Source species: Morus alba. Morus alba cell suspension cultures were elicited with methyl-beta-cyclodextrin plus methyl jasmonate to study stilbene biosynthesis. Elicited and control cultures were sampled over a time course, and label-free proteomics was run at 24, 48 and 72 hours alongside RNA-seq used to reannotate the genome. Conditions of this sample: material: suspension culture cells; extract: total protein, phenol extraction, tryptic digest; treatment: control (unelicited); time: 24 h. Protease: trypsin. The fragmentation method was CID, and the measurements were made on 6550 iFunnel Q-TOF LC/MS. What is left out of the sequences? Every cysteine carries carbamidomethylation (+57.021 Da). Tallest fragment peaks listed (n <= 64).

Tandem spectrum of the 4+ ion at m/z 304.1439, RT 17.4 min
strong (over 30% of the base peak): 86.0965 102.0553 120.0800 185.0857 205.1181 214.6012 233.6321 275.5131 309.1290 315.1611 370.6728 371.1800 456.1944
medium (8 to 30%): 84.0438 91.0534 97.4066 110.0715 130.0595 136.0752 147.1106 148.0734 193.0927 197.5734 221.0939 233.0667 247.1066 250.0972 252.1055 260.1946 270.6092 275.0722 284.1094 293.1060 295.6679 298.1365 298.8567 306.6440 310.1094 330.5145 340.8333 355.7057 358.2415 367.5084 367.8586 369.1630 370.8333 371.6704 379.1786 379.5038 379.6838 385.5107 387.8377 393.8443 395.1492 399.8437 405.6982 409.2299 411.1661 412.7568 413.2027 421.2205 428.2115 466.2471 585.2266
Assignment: NHGFEYGPHR (prob. 0.99)
PTMs: none | Chemical formula: C54H72N18O15 | Monoisotopic mass: 1212.5425 Da | Precursor mass error: +3.3 ppm | Intensity explained: 41% | Bonds covered: 6 of 9 | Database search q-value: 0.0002 | From protein: DUF642 domain-containing protein (L484_003208, W9RT32) | Protein positions: 207-216
Fragment matches: 84.0438 is imm(E-H2O) | 102.0553 is imm(E) | 110.0715 is imm(H) | 120.0800 is imm(F) | 136.0752 is imm(Y) | 205.1181 is y_3²⁺ | 233.6321 is y_4²⁺ | 252.1055 is b_2 | 306.6440 is y_5-NH3²⁺ | 309.1290 is b_3 | 315.1611 is y_5²⁺ | 370.6728 is y_6-H2O²⁺ | 379.6838 is y_6²⁺ | 409.2299 is y_3 | 456.1944 is b_4 | 466.2471 is y_4